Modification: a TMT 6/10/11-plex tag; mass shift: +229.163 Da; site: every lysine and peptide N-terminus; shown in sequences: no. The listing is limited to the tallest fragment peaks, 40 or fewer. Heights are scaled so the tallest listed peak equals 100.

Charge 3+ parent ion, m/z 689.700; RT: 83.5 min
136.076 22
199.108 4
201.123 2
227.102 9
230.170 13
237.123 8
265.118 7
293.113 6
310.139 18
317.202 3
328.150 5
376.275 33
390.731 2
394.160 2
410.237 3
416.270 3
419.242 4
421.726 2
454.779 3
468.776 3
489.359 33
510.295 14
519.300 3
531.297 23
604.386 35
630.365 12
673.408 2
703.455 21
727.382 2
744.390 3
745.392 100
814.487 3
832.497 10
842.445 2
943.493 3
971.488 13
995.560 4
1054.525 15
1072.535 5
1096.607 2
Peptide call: SVDVDPETYEVDIK - almost certain
Modified residues: only the fixed ones
Calculated mass: 2066.0825 Da
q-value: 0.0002
Protein match: Sphingosine-1-phosphate lyase (Sply, Q9V7Y2)
Protein positions: 247-260
Residues whose order the peaks leave open: none
Ions assigned: y1 at 376.275; y2 at 489.359; y3 at 604.386; y4 at 703.455; y5 at 832.497; y6 at 995.560; y7 at 1096.607; b1 at 317.202; b2 at 416.270; b3 at 531.297; b4 at 630.365; b5 at 745.392; b6 at 842.445; b7 at 971.488; b8 at 1072.535; y5-H2O at 814.487; b5-H2O at 727.382; b8-H2O at 1054.525; a7 at 943.493; int. PE-CO at 199.108; int. PE at 227.102; int. TY-CO at 237.123; int. TY at 265.118; int. YE at 293.113; int. PET-H2O at 310.139; int. PET at 328.150; int. ETY at 394.160; immonium Y at 136.076; intact tag at 230.170

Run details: Species: Drosophila melanogaster. Sample conditions: run type: fraction series; strain: w1118; material: thorax (skeletal muscle), male; mixed conditions: age 1 week and 8 weeks; fraction: 1. The protein sample was treated with trypsin for digestion. Fragment spectra were generated by HCD and measured on Orbitrap Fusion.